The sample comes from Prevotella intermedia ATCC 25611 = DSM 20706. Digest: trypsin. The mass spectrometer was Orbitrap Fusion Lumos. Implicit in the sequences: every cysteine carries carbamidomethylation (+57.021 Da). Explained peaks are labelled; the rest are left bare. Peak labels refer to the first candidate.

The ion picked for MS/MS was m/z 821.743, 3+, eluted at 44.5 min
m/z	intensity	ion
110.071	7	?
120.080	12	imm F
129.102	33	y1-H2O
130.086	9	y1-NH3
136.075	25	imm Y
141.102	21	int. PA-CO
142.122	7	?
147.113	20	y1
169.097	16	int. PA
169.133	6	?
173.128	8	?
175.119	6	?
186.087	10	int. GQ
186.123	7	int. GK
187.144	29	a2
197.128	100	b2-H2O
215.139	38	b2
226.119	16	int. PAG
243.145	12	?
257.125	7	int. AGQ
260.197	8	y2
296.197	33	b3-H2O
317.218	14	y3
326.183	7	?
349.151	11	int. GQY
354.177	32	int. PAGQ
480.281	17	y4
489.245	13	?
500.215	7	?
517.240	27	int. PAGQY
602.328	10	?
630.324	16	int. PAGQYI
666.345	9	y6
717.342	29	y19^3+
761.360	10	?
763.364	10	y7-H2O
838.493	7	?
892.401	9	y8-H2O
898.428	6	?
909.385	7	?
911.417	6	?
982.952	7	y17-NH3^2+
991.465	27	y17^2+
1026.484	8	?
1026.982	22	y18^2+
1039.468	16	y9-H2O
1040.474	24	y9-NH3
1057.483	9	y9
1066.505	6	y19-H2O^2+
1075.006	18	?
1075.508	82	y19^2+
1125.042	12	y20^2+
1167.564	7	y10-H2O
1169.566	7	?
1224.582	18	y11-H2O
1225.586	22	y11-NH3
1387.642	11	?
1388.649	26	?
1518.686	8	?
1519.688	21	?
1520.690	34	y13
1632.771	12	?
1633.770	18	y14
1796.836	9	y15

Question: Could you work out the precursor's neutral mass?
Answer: M = (m/z − 1.00728) × 3 = 2462.207 Da.

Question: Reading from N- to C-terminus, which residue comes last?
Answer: Lysine [K].

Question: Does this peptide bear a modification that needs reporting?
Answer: The answer is no.

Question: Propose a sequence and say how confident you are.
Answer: ITVPAGQYIMFGKFEDGEYGIK
Match probability: 0.99